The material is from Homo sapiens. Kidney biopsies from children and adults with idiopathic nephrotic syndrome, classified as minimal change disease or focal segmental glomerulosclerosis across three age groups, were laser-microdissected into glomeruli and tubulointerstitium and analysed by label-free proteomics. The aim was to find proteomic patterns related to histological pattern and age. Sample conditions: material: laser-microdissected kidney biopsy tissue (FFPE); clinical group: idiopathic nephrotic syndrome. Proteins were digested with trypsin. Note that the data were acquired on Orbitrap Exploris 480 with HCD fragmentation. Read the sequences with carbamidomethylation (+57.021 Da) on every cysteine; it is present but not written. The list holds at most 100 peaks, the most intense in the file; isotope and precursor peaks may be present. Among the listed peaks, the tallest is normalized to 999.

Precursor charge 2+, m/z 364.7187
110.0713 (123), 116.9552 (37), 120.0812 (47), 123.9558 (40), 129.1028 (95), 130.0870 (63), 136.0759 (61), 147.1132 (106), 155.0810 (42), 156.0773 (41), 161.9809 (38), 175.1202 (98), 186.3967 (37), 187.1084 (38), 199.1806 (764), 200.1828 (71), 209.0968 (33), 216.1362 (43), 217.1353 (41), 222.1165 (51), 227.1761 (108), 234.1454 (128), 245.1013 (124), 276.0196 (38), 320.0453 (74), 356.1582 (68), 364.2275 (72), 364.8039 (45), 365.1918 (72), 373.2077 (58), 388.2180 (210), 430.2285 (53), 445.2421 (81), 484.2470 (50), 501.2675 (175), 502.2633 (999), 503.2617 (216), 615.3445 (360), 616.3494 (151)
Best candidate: LLGGPGSK [99%]
Chemical formula: C32H57N9O10
Calculated monoisotopic mass: 727.4228 Da
Matched intensity: 69%
What each peak is:
- y1-H2O, 129.1028
- y1-NH3, 130.0870
- y1, 147.1132
- int GP, 155.0810
- a2, 199.1806
- a2 13C, 200.1828
- y2-H2O, 216.1362
- b2, 227.1761
- y2, 234.1454
- y4, 388.2180
- y5, 445.2421
- y6, 502.2633
- y6 13C, 503.2617
- y7, 615.3445
- y7 13C, 616.3494